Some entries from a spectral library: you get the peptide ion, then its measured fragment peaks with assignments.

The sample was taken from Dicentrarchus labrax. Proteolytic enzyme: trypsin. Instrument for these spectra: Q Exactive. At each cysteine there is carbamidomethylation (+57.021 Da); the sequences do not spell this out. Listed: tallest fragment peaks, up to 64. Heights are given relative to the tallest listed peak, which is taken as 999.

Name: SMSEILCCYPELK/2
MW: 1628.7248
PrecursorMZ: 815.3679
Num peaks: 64
120.081 269
129.102 209 y1-H2O
130.086 200 y1-NH3
133.043 75 C(cam) immonium
136.076 194 Y immonium
143.082 581
147.113 247 y1
175.119 162
183.113 102
183.149 102
185.128 100
189.087 121 internal-SE-CO
191.085 482 a2
199.181 95
200.139 100
201.123 96
217.082 377 internal-SE
219.080 382 b2
225.043 91
227.103 256 internal-PE
232.140 208
235.108 243
239.095 120
242.150 77
260.197 275 y2
263.103 369
285.009 164
288.101 180 b3-H2O
299.062 201
306.112 171 b3
312.154 83 internal-SEI-H2O
330.166 232 internal-SEI
340.186 138 internal-PEL
355.069 294
358.142 75
389.147 105
394.143 140
399.132 114
417.143 303 b4-H2O
435.154 197 b4
468.207 73
484.130 76 internal-CCY
486.292 999 y4
520.241 94
530.227 106 b5-H2O
649.354 210 y5
797.390 91
806.390 88
809.385 217 y6
818.414 126
823.313 94
898.445 138
933.442 153
944.467 80
969.415 562 y7
996.402 106
997.399 126
1011.521 85
1082.501 620 y8
1107.433 124
1124.458 89
1143.577 170
1195.585 195 y9
1337.660 73
Conf.: 0.99

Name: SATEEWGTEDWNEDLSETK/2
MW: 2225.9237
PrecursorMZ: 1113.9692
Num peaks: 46
159.076 162 b2
159.092 422 W immonium
161.235 120
173.855 138
204.086 156
213.086 211 internal-TE-H2O
219.277 140
230.445 133
231.097 346 internal-TE
236.075 181
242.113 345 b3-H2O
248.160 378 y2
259.093 185 internal-EE
260.123 336 b3
322.664 151
353.145 387
360.140 433 internal-TEE
371.155 239 b4-H2O
464.235 551 y4
500.199 614 b5-H2O
518.209 216 b5
539.224 157
546.208 144
561.313 147
568.490 149
577.316 326 y5
686.278 274 b6-H2O
692.347 423 y6
830.396 178
917.417 180 y8-H2O
935.429 333 y8
962.496 182
981.064 223
998.025 150
1016.427 197
1075.617 155
1083.646 157
1121.508 451 y9
1236.533 539 y10
1269.593 149
1365.582 298 y11
1505.640 319 y13-H2O
1523.653 999 y13
1662.561 189
1709.739 393 y14
1710.732 481 y14 M+1
Conf.: 0.99

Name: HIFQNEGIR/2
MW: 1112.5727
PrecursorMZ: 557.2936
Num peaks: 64
83.061 32
84.045 46 E-H2O immonium
84.081 123
85.077 21
86.097 237 L/I immonium
87.452 19
101.071 31 Q immonium
102.055 96 E immonium
110.072 896 H immonium
112.087 25 R-NH3 immonium
120.081 55 F immonium
127.098 38
129.066 28
129.102 145
130.086 34
136.076 47
138.066 103
147.113 49
155.081 51
158.092 30 y1-NH3
173.092 36
175.119 143 y1
178.134 160
183.076 32
187.144 20
196.144 22
196.770 22
197.128 64
204.134 32
206.128 48
214.155 20
223.155 999 a2
234.123 21
244.093 29 internal-NE
251.150 405 b2
345.224 109 y3
380.208 82 b3-H2O
385.220 25
402.246 45
447.697 20
456.703 20
474.268 27 y4
485.213 23
512.735 20
517.271 26
524.453 20
526.733 18
538.268 21
583.239 50
588.308 38 y5
654.392 39
660.402 42
670.292 20
673.396 27
692.624 19
716.366 69 y6
745.293 21
788.460 35
808.379 20 b7-H2O
817.447 45
817.519 19
863.436 595 y7
870.463 19
976.519 118 y8
Conf.: 0.99